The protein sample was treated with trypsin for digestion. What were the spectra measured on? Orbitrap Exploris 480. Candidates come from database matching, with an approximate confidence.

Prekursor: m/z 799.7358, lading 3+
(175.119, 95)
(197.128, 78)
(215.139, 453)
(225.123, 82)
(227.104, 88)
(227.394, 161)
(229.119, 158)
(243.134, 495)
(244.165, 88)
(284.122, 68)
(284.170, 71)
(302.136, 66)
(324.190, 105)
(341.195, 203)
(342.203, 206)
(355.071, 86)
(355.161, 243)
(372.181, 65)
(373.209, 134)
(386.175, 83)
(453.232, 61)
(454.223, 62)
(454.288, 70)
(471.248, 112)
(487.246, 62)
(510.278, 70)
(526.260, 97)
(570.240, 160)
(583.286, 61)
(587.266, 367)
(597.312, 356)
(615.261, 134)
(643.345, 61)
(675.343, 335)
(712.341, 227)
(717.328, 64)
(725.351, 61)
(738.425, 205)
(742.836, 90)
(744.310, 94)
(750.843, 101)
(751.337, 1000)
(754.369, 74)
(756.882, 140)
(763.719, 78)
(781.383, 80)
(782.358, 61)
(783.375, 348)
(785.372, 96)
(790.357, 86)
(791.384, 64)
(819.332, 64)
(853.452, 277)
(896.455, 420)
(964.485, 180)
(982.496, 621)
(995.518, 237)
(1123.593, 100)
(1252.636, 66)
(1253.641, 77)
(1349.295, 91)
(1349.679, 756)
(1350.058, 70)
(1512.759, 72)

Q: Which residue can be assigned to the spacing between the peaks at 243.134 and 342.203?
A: The observed gap, 99.069, agrees with the residue mass of valine (V), 99.068.

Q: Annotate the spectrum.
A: 175.119: y1; 215.139: a2; 225.123: b2-H2O; 227.104: PE internal; 229.119: VE internal; 243.134: b2; 284.122: ETA-H2O internal; 302.136: ETA internal; 324.190: b3-H2O; 342.203: b3; 355.161: PEQ internal; 453.232: b4-H2O; 471.248: b4; 510.278: y4; 597.312: y5; 675.343: y12++; 712.341: y6; 756.882: y13++; 783.375: y7; 896.455: y8; 995.518: y9; 1123.593: y10; 1252.636: y11; 1253.641: y11 13C; 1349.679: y12; 1512.759: y13

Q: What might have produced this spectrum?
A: ELVELETAYPEQVLADSPTHR
Conf.: 99%

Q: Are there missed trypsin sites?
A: No site was missed.

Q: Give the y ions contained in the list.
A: y1, y4, y5, y6, y7, y8, y9, y10, y11, y12 and y13.

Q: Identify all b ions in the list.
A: b2, b3 and b4.